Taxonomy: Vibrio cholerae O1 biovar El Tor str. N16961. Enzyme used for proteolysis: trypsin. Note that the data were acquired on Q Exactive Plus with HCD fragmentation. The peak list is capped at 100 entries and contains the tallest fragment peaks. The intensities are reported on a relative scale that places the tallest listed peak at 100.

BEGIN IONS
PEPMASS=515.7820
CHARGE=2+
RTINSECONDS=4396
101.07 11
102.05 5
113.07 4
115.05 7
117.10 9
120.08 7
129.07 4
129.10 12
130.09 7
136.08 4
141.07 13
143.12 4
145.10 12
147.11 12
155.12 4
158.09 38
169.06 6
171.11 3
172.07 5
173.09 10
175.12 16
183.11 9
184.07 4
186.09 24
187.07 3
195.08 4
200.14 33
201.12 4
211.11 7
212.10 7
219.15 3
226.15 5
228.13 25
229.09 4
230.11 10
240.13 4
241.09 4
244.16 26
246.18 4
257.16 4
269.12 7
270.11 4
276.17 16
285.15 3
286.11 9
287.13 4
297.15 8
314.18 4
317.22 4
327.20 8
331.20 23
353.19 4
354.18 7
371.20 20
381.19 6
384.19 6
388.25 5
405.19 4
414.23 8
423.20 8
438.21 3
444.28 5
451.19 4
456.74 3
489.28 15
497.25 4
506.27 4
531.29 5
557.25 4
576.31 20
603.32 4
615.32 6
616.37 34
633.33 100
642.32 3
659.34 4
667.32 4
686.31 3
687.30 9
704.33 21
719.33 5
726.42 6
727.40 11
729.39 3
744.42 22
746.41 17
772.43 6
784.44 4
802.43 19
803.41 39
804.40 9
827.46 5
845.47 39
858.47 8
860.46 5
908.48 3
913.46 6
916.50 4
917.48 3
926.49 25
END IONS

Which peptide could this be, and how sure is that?
NATQTALSPK - 0.99

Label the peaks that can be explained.
147.11 [y1]; 244.16 [y2]; 331.20 [y3]; 444.28 [y4]; 616.37 [y6]; 744.42 [y7]; 845.47 [y8]; 916.50 [y9]; 186.09 [b2]; 287.13 [b3]; 129.10 [y1-H2O]; 130.09 [y1-NH3]; 226.15 [y2-H2O]; 726.42 [y7-H2O]; 727.40 [y7-NH3]; 827.46 [y8-H2O]; 414.23 [y8-H2O^2]; 169.06 [b2-NH3]; 269.12 [b3-H2O]; 270.11 [b3-NH3]; 158.09 [a2]; 101.07 [imm. Q]

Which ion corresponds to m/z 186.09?
The peak at m/z 186.09 is b2: the first 2 residues (NA), charge 1+.

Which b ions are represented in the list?
b2 and b3.